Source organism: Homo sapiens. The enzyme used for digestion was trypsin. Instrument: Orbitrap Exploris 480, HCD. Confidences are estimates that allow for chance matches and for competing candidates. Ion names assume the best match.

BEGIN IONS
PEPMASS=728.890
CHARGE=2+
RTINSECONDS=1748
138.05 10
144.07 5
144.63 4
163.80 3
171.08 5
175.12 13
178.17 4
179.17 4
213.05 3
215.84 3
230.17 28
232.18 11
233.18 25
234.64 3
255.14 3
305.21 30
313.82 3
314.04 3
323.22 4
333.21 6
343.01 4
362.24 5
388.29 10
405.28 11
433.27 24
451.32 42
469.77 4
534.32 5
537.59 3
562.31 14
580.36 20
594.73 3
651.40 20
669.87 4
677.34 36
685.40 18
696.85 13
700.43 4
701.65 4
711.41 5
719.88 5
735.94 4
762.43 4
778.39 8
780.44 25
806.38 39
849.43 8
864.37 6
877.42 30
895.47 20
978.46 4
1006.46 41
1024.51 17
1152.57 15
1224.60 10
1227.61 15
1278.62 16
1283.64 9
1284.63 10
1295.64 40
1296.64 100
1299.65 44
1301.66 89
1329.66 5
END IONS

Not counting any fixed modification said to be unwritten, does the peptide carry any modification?
Yes. Modification entry: a TMTpro tag on the N-terminus and a TMTpro tag on K7.

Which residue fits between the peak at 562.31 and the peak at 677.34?
The spacing of 115.03 matches aspartate (D), whose residue mass is 115.03.

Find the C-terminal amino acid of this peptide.
Lysine, written K.

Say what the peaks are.
305.21 tag ion, 405.28 a1, 433.27 b1, 451.32 y1, 534.32 a2, 562.31 b2, 580.36 y2, 651.40 y3, 677.34 b3, 719.88 precursor-18^2+, 762.43 y4-18, 778.39 a4, 780.44 y4, 806.38 b4, 849.43 a5, 877.42 b5, 895.47 y5, 978.46 a6, 1006.46 b6, 1024.51 y6

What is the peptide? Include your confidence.
[TMTpro]-QEDEAEK[TMTpro], 99%